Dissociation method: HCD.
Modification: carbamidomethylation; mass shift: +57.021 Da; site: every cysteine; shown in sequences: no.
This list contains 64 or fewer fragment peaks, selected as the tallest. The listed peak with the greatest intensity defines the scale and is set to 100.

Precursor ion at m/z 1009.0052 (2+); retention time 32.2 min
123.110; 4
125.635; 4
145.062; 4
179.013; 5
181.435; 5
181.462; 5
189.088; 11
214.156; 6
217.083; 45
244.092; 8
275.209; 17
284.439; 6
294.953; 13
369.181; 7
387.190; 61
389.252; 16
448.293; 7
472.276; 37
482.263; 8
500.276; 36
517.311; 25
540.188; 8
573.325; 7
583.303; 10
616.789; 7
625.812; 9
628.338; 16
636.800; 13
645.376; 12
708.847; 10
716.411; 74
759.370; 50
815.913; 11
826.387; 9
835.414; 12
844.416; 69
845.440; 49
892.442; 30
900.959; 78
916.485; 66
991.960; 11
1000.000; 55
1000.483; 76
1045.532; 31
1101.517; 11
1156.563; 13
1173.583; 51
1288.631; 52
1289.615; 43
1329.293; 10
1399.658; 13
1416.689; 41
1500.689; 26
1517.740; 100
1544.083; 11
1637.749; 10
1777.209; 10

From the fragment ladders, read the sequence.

The precursor has m/z 1009.0052 and charge 2+, which gives a neutral mass of 2015.996 Da.

y series, read from the C-terminus, beginning at water plus a proton (19.018):
y2 275.209: +256.191 = maybe K + K
y3 389.252: +114.043 = N
y4 517.311: +128.059 = Q
y5 645.376: +128.065 = Q
y6 716.411: +71.035 = A
y7 845.440: +129.029 = E
y8 916.485: +71.045 = A
y9 1045.532: +129.047 = E
y10 1173.583: +128.051 = Q
What remains between the final y ion and the whole peptide (MH+)? 843.42 = an unassigned stretch

b series, N-terminal end first, starting from the mass of a proton (1.007):
b2 217.083: +216.076 = a mass that would fit D + T, or E + S
b4 387.190: +170.107 = a mass that would fit A + V, or G + L/I
b5 500.276: +113.086 = L/I
b? 844.416: +344.140 = an unassigned stretch
b? 1101.517: +257.101 = a mass that would fit A + W, or C(+57.02) + P, or E + Q
b? 1500.689: +399.172 = an unassigned stretch

Reading, N- to C-terminus: (216.076 Da)(170.107 Da)L(344.140 Da)QEAEAQQN(256.191 Da) (unresolved stretches are given as masses). I and L are not distinguished.

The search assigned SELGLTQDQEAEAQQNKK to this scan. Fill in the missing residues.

216.076: SE, 216.075 by calculation
170.107: LG, 170.106 by calculation
344.140: TQD, 344.133 by calculation
256.191: KK, 256.190 by calculation
Peptide mass: 2015.976 Da (calculated).

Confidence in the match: secure, 99%
Annotated peaks:
mz,ion
189.088,a2
217.083,b2
244.092,internal QD
275.209,y2
369.181,b4-H2O
387.190,b4
389.252,y3
482.263,b5-H2O
500.276,b5
517.311,y4
583.303,b6-H2O
628.338,y5-NH3
645.376,y5
708.847,y12++
716.411,y6
759.370,y13++
815.913,y14++
826.387,b8-H2O
835.414,y15-H2O++
844.416,b8
845.440,y7
892.442,y16-NH3++
900.959,y16++
916.485,y8
1000.000,prec-H2O++
1000.483,prec-NH3++
1045.532,y9
1101.517,b10
1156.563,y10-NH3
1173.583,y10
1288.631,y11
1399.658,y12-NH3
1416.689,y12
1500.689,b14
1517.740,y13